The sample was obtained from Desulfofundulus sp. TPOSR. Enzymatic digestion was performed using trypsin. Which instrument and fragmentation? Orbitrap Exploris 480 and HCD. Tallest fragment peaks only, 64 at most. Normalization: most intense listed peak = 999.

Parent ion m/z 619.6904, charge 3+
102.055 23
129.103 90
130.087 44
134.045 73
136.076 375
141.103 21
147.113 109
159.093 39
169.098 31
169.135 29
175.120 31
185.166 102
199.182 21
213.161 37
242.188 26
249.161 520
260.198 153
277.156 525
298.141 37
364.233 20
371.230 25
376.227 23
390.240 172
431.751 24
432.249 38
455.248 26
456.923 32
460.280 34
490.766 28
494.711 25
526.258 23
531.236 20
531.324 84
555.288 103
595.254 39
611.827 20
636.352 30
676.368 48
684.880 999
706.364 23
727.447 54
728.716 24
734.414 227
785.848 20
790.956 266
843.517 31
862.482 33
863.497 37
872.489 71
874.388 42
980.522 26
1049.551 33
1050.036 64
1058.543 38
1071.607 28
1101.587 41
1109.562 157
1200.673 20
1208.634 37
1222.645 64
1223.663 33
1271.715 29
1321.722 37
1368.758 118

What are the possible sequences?
LYLVPAELDRQVAELK
Estimated confidence: 0.99

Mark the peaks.
y1 (147.113) | y2 (260.198) | y4 (460.280) | y10 (1200.673) | y11 2+ (636.352) | y12 (1368.758) | y12 2+ (684.880) | y13 2+ (734.414) | y14 2+ (790.956) | y15 2+ (872.489) | b2 (277.156) | b3 (390.240) | y1-H2O (129.103) | y1-NH3 (130.087) | y2-H2O (242.188) | y3-H2O (371.230) | y12-NH3 2+ (676.368) | a2 (249.161) | int(PA-CO) (141.103) | int(PA) (169.098) | int(LV-CO) (185.166) | int(LV) (213.161) | int(PAE) (298.141) | int(YLV) (376.227) | imm. E (102.055) | imm. Y (136.076)